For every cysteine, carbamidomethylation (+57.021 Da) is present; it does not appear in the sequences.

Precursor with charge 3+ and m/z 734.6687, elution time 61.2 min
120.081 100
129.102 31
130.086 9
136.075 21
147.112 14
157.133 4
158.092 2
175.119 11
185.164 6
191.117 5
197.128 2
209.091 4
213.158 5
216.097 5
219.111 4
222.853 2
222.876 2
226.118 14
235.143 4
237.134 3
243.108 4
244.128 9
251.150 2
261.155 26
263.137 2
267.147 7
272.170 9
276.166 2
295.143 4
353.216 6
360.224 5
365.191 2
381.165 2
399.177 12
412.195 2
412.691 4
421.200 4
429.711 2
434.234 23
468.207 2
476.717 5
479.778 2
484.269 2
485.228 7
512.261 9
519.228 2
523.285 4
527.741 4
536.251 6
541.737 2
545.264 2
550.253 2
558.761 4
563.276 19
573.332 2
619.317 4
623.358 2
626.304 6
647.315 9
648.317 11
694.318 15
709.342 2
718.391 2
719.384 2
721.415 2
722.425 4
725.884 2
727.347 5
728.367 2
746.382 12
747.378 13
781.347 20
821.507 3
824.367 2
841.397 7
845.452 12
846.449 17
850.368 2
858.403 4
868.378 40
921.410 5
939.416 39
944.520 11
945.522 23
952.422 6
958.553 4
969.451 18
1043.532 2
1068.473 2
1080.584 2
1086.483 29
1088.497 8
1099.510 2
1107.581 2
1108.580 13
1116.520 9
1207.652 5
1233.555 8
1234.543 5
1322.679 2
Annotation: 175.119: y1 +R | 276.166: y2 +T | 434.234: y4 +GT | 563.276: y5 +E | 694.318: y6 +M | 781.347: y7 +S | 868.378: y8 +S | 939.416: y9 +A | 1086.483: y10 +F | 1233.555: y11 +F | 399.177: b3 +FNH | 512.261: b4 +L | 626.304: b5 +N | 727.347: b6 +T | 841.397: b7 +N | 421.200: b7++ | 969.451: b8 +Q | 485.228: b8++ | 1116.520: b9 +F | 558.761: b9++ | 158.092: y1-NH3 | 545.264: y5-H2O | 850.368: y8-H2O | 921.410: y9-H2O | 1068.473: y10-H2O | 381.165: b3-H2O | 709.342: b6-H2O | 824.367: b7-NH3 | 412.195: b7-H2O++ | 412.691: b7-NH3++ | 952.422: b8-NH3 | 476.717: b8-NH3++ | 550.253: b9-NH3++ | 484.269: a4 | 191.117: internal FA-CO | 216.097: internal NT | 219.111: internal FA | 243.108: internal NQ | 251.150: internal HL | 267.147: internal FF-CO | 295.143: internal FF | 365.191: internal NHL | 120.081: Imm-F
Proposed peptide: FNHLNTNQFFASSMEGTTR
Conf.: confident, 99%
Elemental formula: C95H140N28O31S; Monoisotopic mass: 2200.9960 Da; Error: -5.3 ppm; Explained intensity: 55%; Cleavages seen: 15 of 18; From protein: DNA damage-binding protein 2 (Ddb2, Q99J79); Location: 164-182; Taxon: Mus musculus; Observed mass: 2200.984 Da; Residues the ladder does not order: F1-H3, G16-T17

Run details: Sample source (organism): Mus musculus. Recorded for this sample: material: male germ cells; fraction: fraction 4. Peptides were produced with trypsin as the protease. Fragmentation by HCD; spectra measured on Q Exactive HF.